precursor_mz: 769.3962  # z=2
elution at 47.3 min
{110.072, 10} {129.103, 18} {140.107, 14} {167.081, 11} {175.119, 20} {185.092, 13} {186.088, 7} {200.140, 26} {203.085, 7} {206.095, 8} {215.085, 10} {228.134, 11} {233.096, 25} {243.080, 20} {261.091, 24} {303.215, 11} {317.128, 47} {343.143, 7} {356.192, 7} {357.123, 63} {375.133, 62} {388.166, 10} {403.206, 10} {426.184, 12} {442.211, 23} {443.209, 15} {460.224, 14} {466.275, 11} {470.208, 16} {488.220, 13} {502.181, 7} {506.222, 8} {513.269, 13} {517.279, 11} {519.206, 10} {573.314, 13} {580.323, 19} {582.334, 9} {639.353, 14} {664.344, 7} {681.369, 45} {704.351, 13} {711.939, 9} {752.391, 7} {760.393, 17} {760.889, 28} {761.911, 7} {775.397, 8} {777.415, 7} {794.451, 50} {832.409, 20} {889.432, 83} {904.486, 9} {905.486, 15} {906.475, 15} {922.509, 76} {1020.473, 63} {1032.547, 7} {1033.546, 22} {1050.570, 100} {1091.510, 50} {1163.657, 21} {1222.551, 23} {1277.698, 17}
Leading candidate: EMNIQQLTNYRK
Estimated confidence: 99%
Precursor error: +3.9 ppm; Intensity explained: 56%; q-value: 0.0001; Protein match: Calretinin (CALB2, P22676); Protein positions: 234-245; Precursor neutral mass: 1536.778 Da; Residues whose order the peaks leave open: E1-M2, R11-K12
Peak annotations: 1050.570 is y8 | 922.509 is y7 | 357.123 is b3-H2O | 375.133 is b3 | 794.451 is y6 | 681.369 is y5 | 760.889 is parent-NH3^2 | 200.140 is internal NI-CO | 233.096 is a2 | 261.091 is b2 | 1033.546 is y8-NH3 | 1163.657 is y9 | 243.080 is b2-H2O | 580.323 is y4 | 129.103 is y1-H2O | 760.393 is parent-H2O^2 | 1277.698 is y10 | 470.208 is b4-H2O | 905.486 is y7-NH3 | 639.353 is y10^2 | 460.224 is a4 | 488.220 is b4 | 466.275 is y3 | 303.215 is y2 | 517.279 is y8-NH3^2 | 228.134 is internal NI | 582.334 is y9^2 | 356.192 is internal NIQ | 664.344 is y5-NH3
Likely co-fragmented peptide: MGQMAMGGAMGINNR, 2+, precursor 769.84. Ions: 175.119 is y1 | 317.128 is b3 | 403.206 is y3 | 519.206 is b5 | 573.314 is y5 | 704.351 is y6 | 832.409 is y8 | 889.432 is y9 | 1020.473 is y10 | 1091.510 is y11 | 1222.551 is y12

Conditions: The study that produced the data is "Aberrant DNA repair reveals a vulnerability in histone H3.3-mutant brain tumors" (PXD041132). Organism: Homo sapiens. Experimental condition: strain: U2OS; material: cells (histone gel bands from total extract). Enzymatic digestion was performed using trypsin. Instrument: Q Exactive HF; fragmentation: HCD.